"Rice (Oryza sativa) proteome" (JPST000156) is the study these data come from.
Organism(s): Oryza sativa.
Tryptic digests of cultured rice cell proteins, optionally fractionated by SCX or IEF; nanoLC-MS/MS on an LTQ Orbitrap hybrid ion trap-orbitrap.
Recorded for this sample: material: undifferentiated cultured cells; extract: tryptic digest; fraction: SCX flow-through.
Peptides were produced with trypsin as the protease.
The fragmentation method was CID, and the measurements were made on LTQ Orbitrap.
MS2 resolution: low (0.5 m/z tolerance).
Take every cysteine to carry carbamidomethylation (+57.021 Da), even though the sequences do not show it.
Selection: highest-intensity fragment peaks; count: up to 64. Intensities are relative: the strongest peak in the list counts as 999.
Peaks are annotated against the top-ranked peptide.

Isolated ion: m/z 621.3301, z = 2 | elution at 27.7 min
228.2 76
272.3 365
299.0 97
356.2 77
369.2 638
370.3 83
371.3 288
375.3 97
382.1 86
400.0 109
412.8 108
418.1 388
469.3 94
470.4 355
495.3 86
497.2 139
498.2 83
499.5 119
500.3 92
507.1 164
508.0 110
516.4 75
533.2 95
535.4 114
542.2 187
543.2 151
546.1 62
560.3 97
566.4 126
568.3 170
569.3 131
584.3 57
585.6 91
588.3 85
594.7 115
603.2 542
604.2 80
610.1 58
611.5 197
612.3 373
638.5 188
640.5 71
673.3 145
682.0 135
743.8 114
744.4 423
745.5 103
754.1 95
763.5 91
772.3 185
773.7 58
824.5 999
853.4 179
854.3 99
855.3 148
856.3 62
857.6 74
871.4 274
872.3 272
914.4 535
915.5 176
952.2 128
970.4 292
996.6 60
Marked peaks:
228.2 b3-H2O
272.3 y2
371.3 y3
412.8 y8^2
418.1 b5
470.4 y4
497.2 b6-H2O
584.3 b7-H2O
612.3 precursor-H2O^2
640.5 y6
673.3 b8
772.3 b9
824.5 y8
853.4 b10-H2O
854.3 b10-H2O M+1
871.4 b10
996.6 y10
Likeliest peptide: ASSGDPSAVVVPR, probability 0.99
Chemical formula: C52H88N16O19 | Monoisotopic mass: 1240.6412 Da | Precursor mass error: +3.6 ppm | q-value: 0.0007 | Protein match: Os12g0605400 protein (LOC_Os12g41220, Q2QMG7) | Location: 2-14 | Species: Oryza sativa | Measured neutral mass: 1240.646 Da | Order not fixed by the main ion series: A1-S3, G4-D5, P6-S7, P12-R13